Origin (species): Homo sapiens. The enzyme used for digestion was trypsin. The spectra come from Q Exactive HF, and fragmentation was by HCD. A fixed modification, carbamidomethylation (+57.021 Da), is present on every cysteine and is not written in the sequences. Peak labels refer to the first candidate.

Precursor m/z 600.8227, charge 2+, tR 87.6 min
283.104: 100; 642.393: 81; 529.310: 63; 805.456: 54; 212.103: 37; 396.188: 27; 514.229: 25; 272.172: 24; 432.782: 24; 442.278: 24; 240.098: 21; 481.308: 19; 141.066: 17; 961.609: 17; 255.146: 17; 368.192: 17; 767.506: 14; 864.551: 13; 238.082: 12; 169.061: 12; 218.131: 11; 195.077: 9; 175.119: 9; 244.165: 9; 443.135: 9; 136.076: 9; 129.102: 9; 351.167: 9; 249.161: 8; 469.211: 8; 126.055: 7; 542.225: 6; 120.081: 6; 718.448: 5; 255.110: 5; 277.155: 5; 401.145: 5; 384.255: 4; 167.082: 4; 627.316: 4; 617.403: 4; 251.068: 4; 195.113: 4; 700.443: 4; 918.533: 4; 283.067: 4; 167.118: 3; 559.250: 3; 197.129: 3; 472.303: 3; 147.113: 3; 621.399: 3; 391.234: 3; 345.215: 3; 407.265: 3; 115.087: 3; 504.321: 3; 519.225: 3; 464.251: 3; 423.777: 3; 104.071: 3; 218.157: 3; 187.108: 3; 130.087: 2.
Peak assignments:
175.12: y1
272.17: y2
442.28: y4
529.31: y5
642.39: y6
805.46: y7
918.53: y8
169.06: b2
283.10: b3
396.19: b4
559.25: b5
255.15: y2-NH3
542.23: b5-NH3
141.07: a2
255.11: a3
368.19: a4
249.16: int. LY-CO
277.16: int. LY
136.08: immonium Y
Match: D(-18.01)ANLYISGLPR
Match confidence: strong
Elemental formula: C54H85N15O16
Mass error: +0.8 ppm
Matched intensity: 58%
Cleavages seen: 8 of 10
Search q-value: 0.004
Species: Homo sapiens
Precursor neutral mass: 1199.631 Da
Residues the ladder does not order: D1-A2, G8-L9